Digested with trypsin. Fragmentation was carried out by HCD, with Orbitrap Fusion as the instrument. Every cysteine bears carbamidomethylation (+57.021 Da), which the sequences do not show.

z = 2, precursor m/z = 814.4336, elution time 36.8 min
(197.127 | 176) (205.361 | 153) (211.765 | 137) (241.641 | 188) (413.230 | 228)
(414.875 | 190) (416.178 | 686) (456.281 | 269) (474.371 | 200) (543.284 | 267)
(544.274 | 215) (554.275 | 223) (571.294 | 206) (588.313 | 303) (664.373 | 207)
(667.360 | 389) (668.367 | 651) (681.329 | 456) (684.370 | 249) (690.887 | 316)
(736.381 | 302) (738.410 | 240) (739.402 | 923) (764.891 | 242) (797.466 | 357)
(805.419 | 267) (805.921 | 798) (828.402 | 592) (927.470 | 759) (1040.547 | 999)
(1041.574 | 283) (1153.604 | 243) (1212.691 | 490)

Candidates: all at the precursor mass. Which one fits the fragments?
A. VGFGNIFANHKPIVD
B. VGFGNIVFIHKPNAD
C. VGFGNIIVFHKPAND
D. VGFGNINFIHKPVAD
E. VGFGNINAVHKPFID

C, i.e. VGFGNIIVFHKPAND. Matched b and y fragment ions: 4 for A, 8 for B, 11 for C, 4 for D and 4 for E.

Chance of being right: 99%
Ion assignments: 413.230 int. FHK | 416.178 y4+ | 544.274 y5+ | 571.294 b6-NH3+ | 588.313 b6+ | 681.329 y6+ | 684.370 b7-NH3+ | 690.887 b13++ | 736.381 y13++ | 739.402 b14-NH3++ | 764.891 y14++ | 805.419 precursor-H2O++ | 805.921 precursor-NH3++ | 828.402 y7+ | 927.470 y8+ | 1040.547 y9+ | 1212.691 b11+